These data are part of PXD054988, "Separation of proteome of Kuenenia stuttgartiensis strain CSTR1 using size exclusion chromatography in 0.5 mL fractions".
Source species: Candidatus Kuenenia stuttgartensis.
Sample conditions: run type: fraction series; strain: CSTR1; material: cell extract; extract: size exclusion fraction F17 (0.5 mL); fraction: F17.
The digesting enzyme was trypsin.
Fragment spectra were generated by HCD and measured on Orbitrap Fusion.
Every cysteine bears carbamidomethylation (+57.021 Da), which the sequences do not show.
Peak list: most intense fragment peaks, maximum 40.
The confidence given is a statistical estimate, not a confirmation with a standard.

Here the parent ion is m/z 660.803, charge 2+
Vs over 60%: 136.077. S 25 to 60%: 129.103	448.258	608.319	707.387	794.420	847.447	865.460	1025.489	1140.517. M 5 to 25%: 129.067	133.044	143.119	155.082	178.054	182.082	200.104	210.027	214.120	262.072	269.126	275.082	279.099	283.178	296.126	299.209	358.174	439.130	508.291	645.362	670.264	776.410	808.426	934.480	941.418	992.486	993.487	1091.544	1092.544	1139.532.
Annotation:
y_1 +Y 182.08
y_2 +N 296.13
b_2 +AG 129.07
b_3 +A 200.10
b_5 +SA 358.17
b_7 +IH 608.32
b_8 +V 707.39
b_9 +S 794.42
b_10 +A 865.46
b_11 +C 1025.49
b_12 +N 1139.53
y_2-NH3 279.10
y_3-NH3 439.13
b_4-H2O 269.13
b_9-H2O 776.41
b_10-H2O 847.45
internal CN 275.08
imm C(cam) 133.04
imm Y 136.08
Top candidate: AGASAIHVSACNY, very high, 99%
Elemental formula: C55H85N17O19S | Monoisotopic mass: 1319.5928 Da | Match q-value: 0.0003 | Precursor neutral mass: 1319.591 Da | Order not fixed by the main ion series: A1-G2, S4-A5, I6-H7